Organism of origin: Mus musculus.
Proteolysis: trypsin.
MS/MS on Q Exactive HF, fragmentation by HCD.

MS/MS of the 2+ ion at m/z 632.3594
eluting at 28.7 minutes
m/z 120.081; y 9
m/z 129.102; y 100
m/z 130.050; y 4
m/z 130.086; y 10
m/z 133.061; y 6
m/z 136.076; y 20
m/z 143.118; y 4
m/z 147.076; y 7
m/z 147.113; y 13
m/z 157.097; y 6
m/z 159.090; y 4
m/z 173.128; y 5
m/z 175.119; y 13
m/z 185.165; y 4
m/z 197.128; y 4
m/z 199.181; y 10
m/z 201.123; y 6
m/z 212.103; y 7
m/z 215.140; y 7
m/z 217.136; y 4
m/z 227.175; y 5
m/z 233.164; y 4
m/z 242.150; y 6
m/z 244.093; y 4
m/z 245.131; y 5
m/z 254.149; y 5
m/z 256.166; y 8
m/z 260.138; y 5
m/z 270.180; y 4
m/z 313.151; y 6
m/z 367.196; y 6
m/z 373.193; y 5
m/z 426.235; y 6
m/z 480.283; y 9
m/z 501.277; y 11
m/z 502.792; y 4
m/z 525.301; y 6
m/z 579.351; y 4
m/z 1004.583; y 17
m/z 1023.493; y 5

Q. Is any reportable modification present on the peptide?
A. No modifications to list.

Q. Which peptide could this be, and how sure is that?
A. MKPNTLVIGYK
Conf.: confident

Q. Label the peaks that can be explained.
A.
129.102	y(1)-H2O+
136.076	immonium Y
1004.583	y(9)+
147.113	y(1)+
130.086	y(1)-NH3+
480.283	y(4)+
525.301	internal-PNTLV
367.196	y(3)+
313.151	internal-PNT
426.235	internal-PNTL
260.138	b(2)+
502.792	y(9)++
270.180	internal-VIG
579.351	y(5)+